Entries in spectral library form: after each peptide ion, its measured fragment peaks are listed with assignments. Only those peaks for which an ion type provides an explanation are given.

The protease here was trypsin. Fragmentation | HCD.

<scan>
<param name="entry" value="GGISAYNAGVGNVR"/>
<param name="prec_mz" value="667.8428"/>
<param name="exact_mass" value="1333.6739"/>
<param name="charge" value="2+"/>
<moz>786.423 601.341 136.076 949.483 672.379 175.119 1107.556 445.252 1020.525 228.134 315.167 131.081 201.123 297.155 368.193 769.395 158.093 171.113 101.071 258.145 278.113 143.118 183.113 186.088 159.077 349.150 544.321 200.140 129.066</moz>
<y>999 865 794 793 759 626 452 433 432 260 243 232 214 188 167 156 152 150 148 146 145 139 135 124 120 115 114 113 99</y>
<annotation>"y(8)" "y(6)" "imm Y" "y(9)" "y(7)" "y(1)" "y(11)" "y(4)" "y(10)" "b(3)" "b(4)" "int. SA-CO" "int. IS" "b(4)-H2O" "b(5)-H2O" "y(8)-NH3" "y(1)-NH3" "int. GI" "int. AG-CO" "int. GIS" "int. YN" "int. GI-CO" "int. IS-H2O" "int. NA" "int. SA" "int. AYN" "y(5)" "a(3)" "int. AG"</annotation>
</scan>
Chance of being right: 0.99